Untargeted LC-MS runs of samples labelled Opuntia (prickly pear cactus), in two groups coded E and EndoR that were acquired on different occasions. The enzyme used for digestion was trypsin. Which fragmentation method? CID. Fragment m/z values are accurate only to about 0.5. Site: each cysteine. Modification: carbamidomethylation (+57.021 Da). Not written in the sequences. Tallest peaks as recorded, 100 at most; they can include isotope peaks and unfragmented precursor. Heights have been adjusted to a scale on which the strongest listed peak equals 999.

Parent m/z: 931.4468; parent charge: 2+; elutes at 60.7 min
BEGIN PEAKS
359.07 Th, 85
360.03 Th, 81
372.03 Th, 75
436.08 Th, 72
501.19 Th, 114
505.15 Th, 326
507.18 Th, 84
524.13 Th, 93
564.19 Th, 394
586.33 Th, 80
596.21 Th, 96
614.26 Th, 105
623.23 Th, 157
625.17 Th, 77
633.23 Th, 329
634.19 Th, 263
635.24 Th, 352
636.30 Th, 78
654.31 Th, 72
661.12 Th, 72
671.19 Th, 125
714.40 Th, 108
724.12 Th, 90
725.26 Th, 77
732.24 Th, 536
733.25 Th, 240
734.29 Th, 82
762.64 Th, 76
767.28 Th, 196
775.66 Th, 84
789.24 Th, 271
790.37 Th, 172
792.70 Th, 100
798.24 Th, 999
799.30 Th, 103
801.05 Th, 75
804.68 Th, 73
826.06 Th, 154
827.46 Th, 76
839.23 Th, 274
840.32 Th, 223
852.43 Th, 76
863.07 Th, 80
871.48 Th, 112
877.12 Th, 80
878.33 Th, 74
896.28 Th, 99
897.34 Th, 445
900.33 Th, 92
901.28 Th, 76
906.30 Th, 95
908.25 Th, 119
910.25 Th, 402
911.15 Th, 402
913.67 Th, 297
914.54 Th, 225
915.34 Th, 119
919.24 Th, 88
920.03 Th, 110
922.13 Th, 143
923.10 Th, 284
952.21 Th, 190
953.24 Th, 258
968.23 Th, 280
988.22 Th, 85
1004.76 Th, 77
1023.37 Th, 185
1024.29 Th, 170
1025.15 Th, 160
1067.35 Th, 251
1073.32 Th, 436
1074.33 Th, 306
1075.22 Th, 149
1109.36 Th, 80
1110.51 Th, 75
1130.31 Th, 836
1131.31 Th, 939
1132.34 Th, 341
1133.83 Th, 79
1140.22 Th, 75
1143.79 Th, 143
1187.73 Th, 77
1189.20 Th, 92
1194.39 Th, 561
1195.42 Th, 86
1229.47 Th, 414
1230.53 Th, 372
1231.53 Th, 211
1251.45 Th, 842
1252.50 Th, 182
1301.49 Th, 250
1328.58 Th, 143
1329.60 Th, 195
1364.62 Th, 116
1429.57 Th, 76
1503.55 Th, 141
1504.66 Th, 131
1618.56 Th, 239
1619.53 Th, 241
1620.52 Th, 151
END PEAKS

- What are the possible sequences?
  AADLYVVGYADTYTDPK 99%

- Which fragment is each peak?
  359.07 = y3; 623.23 = y5; 724.12 = y6; 839.23 = y7; 910.25 = y8; 1073.32 = y9; 1130.31 = y10; 1229.47 = y11; 1328.58 = y12; 633.23 = b6; 732.24 = b7; 789.24 = b8; 952.21 = b9; 1023.37 = b10; 1503.55 = b14; 1618.56 = b15; 733.25 = b7 13C; 790.37 = b8 13C; 1074.33 = y9 13C; 1230.53 = y11 13C; 1504.66 = b14 13C; 1619.53 = b15 13C

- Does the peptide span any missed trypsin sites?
  Missed sites: 0.

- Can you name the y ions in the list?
  y3, y5, y6, y7, y8, y9, y10, y11 and y12.

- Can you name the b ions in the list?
  b6, b7, b8, b9, b10, b14 and b15.